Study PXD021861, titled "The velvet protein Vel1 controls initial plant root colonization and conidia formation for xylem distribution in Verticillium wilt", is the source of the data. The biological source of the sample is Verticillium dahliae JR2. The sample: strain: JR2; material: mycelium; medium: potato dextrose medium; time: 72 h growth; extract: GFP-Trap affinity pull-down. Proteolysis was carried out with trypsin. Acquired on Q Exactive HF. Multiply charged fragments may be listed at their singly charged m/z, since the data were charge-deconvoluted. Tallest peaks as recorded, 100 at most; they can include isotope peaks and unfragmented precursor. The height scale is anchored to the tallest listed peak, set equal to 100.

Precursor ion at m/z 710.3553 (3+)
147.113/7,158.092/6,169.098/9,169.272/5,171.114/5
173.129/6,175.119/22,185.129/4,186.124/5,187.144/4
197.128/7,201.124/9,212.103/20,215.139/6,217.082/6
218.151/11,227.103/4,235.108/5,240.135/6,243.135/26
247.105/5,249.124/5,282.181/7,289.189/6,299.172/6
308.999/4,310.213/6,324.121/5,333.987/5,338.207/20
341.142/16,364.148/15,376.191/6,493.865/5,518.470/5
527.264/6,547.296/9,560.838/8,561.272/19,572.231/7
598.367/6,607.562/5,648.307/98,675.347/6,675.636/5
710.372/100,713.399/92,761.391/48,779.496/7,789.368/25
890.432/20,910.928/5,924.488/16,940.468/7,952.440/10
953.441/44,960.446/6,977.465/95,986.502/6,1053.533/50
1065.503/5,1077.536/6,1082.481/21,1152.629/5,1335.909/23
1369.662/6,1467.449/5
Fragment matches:
175.119,y1 +R
376.191,y3 +NS
561.272,y5 +NA
648.307,y6 +S
761.391,y7 +I
890.432,y8 +E
977.465,y9 +S
186.124,b1 +(+57.02)-K
598.367,b4 +IWL
713.399,b5 +D
924.488,b7 +PN
1053.533,b8 +E
527.264,b8 2+
158.092,y1-NH3
960.446,y9-NH3
282.181,b2-NH3
173.129,internal IS-CO
201.124,internal IS
212.103,internal PN
215.139,internal EI-CO
217.082,internal SE
243.135,internal EI
Likeliest peptide: (+57.02)-KIWLDPNEVSEISNANSR
Estimated probability: 0.60
Alternative assignments: K(+57.02)IWLDPNEVSEISNANSR (confidence 0.25)
The doubt is over which residue is modified.
Source protein: Ribosomal protein L19 (BJF96_g989, A0A2J8CFP4)